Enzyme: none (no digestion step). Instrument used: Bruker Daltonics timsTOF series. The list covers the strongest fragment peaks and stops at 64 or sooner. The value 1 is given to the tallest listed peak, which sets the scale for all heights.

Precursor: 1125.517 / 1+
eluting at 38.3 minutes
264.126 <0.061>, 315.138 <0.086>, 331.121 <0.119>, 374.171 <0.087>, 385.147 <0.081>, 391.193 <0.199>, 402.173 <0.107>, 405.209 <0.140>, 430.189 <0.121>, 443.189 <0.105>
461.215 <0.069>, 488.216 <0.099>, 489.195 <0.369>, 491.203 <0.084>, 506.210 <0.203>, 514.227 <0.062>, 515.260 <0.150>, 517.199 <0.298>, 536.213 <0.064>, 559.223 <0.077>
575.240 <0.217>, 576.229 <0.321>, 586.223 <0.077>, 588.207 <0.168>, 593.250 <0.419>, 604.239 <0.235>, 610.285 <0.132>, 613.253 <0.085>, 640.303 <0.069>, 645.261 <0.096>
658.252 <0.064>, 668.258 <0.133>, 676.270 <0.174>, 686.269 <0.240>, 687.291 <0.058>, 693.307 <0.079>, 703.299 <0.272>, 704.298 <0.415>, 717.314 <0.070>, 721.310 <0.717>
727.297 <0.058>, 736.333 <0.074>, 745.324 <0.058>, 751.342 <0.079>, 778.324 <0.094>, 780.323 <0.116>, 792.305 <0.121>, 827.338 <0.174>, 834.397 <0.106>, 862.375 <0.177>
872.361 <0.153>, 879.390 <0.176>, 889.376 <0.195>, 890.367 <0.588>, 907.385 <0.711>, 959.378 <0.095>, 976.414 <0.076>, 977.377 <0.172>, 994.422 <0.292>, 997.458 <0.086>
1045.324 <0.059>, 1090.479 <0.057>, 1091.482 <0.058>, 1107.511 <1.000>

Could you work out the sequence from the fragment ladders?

The precursor has m/z 1125.517 and charge 1+, which gives a neutral mass of 1124.510 Da.

The y ladder begins at 19.018 (water plus a proton) and is read from the C-terminus:
y 405.209: +386.191 = a stretch that the mass alone does not identify
y 834.397: +429.188 = a stretch that the mass alone does not identify
y 997.458: +163.061 = Y
Subtracting the last y ion from MH+: 128.06 = Q

b ions, from the N-terminus, starting at a proton (1.007):
b 391.193: +390.186 = a stretch that the mass alone does not identify
b 506.210: +115.017 = D
b 593.250: +87.040 = S
b 721.310: +128.060 = Q
b 907.385: +186.075 = W
b 994.422: +87.037 = S
Remainder from the last b ion to MH+ minus water: 113.08 = L/I

Between the cleavages of b 391.193 and y 834.397, by the precursor mass: 99.07 = V

The peptide QYVDSQWSL is the match, with a theoretical mass of 1124.514 Da. The masses do not tell L from I, so that choice is not read from the ladders.

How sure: almost certain, 99%
Ions assigned: {"264.126": "a2", "315.138": "internal-QW", "331.121": "internal-DSQ", "391.193": "b3", "402.173": "internal-SQW", "405.209": "y3", "430.189": "internal-VDSQ", "488.216": "b4-H2O", "489.195": "b4-NH3", "506.210": "b4", "515.260": "y4-H2O", "517.199": "internal-DSQW", "575.240": "b5-H2O", "576.229": "b5-NH3", "593.250": "b5", "693.307": "a6", "703.299": "b6-H2O", "717.314": "y6-H2O", "721.310": "b6", "834.397": "y7", "879.390": "a7", "889.376": "b7-H2O", "890.367": "b7-NH3", "907.385": "b7", "976.414": "b8-H2O", "977.377": "b8-NH3", "994.422": "b8", "997.458": "y8", "1107.511": "p-H2O"}